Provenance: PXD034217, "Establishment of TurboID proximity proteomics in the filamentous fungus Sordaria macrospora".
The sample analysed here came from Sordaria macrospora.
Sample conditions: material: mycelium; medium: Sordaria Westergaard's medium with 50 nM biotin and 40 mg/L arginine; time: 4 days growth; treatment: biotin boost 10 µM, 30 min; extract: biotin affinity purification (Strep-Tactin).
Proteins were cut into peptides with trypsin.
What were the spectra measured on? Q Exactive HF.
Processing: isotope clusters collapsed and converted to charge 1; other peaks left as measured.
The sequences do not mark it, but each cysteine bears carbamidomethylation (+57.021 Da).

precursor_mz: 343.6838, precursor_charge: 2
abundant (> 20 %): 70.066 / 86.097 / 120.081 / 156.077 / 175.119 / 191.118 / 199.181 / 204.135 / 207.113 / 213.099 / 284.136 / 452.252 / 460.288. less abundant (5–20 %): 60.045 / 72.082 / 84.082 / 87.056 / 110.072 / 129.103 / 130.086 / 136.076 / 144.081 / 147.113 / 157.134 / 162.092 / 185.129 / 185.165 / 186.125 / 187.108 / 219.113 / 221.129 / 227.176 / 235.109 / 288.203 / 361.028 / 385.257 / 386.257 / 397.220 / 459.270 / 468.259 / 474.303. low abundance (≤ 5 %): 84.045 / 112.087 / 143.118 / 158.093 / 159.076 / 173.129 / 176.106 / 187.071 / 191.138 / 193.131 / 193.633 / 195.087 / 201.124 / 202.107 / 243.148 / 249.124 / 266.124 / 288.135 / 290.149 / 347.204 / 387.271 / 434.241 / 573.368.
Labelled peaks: 156.077 is y1, 213.099 is y2, 284.136 is y3, 397.220 is y4, 468.259 is y5, 219.113 is b2, 290.149 is b3, 195.087 is y2-H2O, 266.124 is y3-H2O, 191.118 is a2, 157.134 is internal AI-CO, 185.129 is internal AI, 86.097 is imm(L/I), 110.072 is imm(H), 120.081 is imm(F)
Interpretation: AFAIAGH (strong, 95%)
Molecular formula: C32H47N9O8
Calculated mass: 685.3548 Da
Precursor error: -2.5 ppm
Intensity explained: 46%
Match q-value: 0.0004
Neutral mass: 685.353 Da
Cleavage: one end was not made by the enzyme
Order taken from the database: A1-F2